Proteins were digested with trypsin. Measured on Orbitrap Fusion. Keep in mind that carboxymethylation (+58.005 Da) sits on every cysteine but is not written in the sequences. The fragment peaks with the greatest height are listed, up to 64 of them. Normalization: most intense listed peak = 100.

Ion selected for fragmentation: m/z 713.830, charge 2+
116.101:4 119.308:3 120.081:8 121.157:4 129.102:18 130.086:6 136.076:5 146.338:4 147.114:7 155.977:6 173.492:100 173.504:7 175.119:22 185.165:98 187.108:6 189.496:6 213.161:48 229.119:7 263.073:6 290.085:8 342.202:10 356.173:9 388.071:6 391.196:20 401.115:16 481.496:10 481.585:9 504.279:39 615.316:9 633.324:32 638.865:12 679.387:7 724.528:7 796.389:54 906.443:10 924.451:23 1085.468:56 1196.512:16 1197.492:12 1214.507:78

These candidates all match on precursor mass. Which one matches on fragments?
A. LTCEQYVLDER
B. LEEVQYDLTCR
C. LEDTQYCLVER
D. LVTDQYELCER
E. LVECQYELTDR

It is E, LVECQYELTDR. Totals of matched b and y ions: 1 for A, 1 for B, 1 for C, 3 for D and 10 for E.

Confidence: high
Assignments:
mz,ion
136.076,Y immonium
175.119,y(1)
185.165,a(2)
213.161,b(2)
229.119,int VE
290.085,int CQ
342.202,b(3)
391.196,y(3)
504.279,y(4)
615.316,y(5)-H2O
633.324,y(5)
796.389,y(6)
906.443,y(7)-H2O
924.451,y(7)
1085.468,y(8)
1196.512,y(9)-H2O
1197.492,y(9)-NH3
1214.507,y(9)